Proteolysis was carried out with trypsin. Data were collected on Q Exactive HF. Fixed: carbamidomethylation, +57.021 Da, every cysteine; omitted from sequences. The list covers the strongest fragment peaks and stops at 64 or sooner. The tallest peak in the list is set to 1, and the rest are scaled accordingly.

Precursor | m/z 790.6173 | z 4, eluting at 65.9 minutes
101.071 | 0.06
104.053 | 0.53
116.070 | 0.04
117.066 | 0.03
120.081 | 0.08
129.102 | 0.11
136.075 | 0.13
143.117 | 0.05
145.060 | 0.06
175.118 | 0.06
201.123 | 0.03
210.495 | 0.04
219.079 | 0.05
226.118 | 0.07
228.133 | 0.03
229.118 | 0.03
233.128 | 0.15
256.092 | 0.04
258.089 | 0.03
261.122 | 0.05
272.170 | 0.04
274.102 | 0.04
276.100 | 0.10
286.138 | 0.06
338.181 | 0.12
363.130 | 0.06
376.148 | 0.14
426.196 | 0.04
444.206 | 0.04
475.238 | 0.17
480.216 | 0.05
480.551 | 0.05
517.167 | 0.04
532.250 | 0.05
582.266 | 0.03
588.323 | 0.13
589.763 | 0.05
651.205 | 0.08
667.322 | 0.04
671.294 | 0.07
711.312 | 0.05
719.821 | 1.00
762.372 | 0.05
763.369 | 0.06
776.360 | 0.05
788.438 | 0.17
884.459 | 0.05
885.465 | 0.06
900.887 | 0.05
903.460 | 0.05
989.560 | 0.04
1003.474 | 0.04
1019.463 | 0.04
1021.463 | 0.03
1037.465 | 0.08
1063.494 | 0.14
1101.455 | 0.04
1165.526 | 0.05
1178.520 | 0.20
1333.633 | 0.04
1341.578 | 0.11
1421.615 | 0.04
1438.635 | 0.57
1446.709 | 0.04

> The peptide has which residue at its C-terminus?
Residue: arginine (R).

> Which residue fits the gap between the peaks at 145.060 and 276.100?
Spacing 131.040 -> methionine (M), residue mass 131.040.

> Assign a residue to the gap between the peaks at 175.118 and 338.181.
Gap 163.063: tyrosine (Y), residue mass 163.063.

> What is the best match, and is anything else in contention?
SGMSGNFDKIQGTDLGIPYDCDSILHYR
Confidence: 0.99
Could also be: none in contention

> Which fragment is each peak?
- b_14 2+, 719.82
- imm M, 104.05
- y_9, 1178.52
- y_6, 788.44
- y_3, 475.24
- internal-PY-CO, 233.13
- y_8, 1063.49
- internal-PYD, 376.15
- y_4, 588.32
- imm Y, 136.08
- y_2, 338.18
- y_10, 1341.58
- b_3, 276.10
- imm F, 120.08
- internal-PYDCD, 651.21
- b_10, 1037.47
- y_10 2+, 671.29
- imm Q, 101.07
- b_2, 145.06
- internal-DLG, 286.14
- y_1, 175.12
- b_4, 363.13
- y_7, 903.46
- b_11, 1165.53
- b_15 2+, 776.36
- y_9 2+, 589.76
- internal-PY, 261.12
- y_11 3+ isotope, 480.55
- internal-MS, 219.08
- y_11 3+, 480.22
- y_8 2+, 532.25
- b_10-H2O, 1019.46
- internal-GTD-H2O, 256.09
- internal-GTD, 274.10
- b_6-NH3, 517.17
- b_3-H2O, 258.09
- internal-DL, 229.12
- a_2, 117.07
- internal-SI, 201.12

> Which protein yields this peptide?
Metalloendopeptidase (LOC116298855, A0A6P8IC92, Actinia tenebrosa), residues 207 to 234.